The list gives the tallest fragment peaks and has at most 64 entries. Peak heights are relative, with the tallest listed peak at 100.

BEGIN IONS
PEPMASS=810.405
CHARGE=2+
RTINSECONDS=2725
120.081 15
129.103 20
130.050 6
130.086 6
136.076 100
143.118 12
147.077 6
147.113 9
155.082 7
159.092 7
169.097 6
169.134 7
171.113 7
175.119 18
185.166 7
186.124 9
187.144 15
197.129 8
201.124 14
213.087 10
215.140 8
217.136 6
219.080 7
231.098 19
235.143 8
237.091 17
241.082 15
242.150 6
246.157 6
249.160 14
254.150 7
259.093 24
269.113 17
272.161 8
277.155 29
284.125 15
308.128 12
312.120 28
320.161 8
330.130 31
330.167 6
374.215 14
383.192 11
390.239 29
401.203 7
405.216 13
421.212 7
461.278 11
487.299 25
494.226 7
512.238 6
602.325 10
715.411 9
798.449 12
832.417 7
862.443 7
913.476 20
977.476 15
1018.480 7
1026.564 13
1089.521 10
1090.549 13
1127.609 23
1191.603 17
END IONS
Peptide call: EEAVTLDM[+15.9949]LDLGAAR
Confidence: 0.99
Not ruled out: none found
Modified residues: oxidation on M8
Theoretical neutral mass: 1618.7872 Da
Explained intensity: 42%
Cleavages seen: 12 of 14
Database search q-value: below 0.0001
From protein: ATP synthase F(1) complex subunit delta, mitochondrial (Atp5f1d, Q9D3D9)
Residues whose order the peaks leave open: G12-A13
Matched peaks: 175.119 = y_1; 246.157 = y_2; 374.215 = y_4; 487.299 = y_5; 602.325 = y_6; 715.411 = y_7; 862.443 = y_8; 977.476 = y_9; 1090.549 = y_10; 1191.603 = y_11; 259.093 = b_2; 330.130 = b_3; 1018.480 = b_9; 798.449 = y_8-CH4SO; 913.476 = y_9-CH4SO; 1026.564 = y_10-CH4SO; 1127.609 = y_11-CH4SO; 241.082 = b_2-H2O; 312.120 = b_3-H2O; 512.238 = b_5-H2O; 231.098 = a_2; 242.150 = int(LGA); 254.150 = int(AVT-H2O); 272.161 = int(AVT); 330.167 = int(TLD); 401.203 = int(EAVT)

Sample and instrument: Organism(s): Mus musculus. Recorded for this sample: material: kidney mitochondrial membranes; genotype: wild type; health: healthy; time: age 4-5 weeks. The digestion used trypsin. Instrument and fragmentation method: Q Exactive HF, HCD.